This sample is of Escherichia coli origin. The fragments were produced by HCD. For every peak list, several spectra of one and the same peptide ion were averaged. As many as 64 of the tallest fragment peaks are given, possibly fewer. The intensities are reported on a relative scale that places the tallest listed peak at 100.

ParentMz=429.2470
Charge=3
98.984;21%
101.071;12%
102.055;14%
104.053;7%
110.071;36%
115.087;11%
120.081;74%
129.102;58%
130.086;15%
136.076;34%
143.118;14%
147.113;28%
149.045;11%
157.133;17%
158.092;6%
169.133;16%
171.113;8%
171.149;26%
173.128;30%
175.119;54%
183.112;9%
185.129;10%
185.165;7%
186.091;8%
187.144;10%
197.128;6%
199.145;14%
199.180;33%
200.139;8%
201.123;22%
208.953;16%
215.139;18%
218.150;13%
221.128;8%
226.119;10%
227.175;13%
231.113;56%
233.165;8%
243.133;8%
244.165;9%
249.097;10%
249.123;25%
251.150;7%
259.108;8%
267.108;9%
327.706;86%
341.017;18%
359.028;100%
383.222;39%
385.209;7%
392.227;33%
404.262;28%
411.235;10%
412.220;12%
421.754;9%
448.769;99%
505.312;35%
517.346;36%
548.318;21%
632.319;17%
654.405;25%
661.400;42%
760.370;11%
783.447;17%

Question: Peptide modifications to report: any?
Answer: Negative.

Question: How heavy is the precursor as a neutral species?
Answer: In daltons, 1284.719, from (m/z − 1.00728) × 3.

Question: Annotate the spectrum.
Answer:
102.055 → a1
110.071 → Imm-H
120.081 → Imm-F
158.092 → y1-NH3
175.119 → y1
187.144 → internal LT-CO
197.128 → internal LT-H2O
199.180 → internal IL-CO
215.139 → internal LT
227.175 → internal IL
243.133 → internal LE
249.097 → internal EH-H2O
249.123 → a2
251.150 → internal HL
259.108 → b2-H2O
267.108 → internal EH
327.706 → y5^2+
383.222 → y6-H2O^2+
392.227 → y6^2+
404.262 → y3
448.769 → y7^2+
505.312 → y8^2+
517.346 → y4
654.405 → y5
783.447 → y6

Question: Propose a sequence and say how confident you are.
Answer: EFILEHLTKR
Probability: 99%
Alternatives: none

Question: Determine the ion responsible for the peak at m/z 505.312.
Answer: m/z 505.312 = y8^2+; the last 8 residues (ILEHLTKR), charge 2+.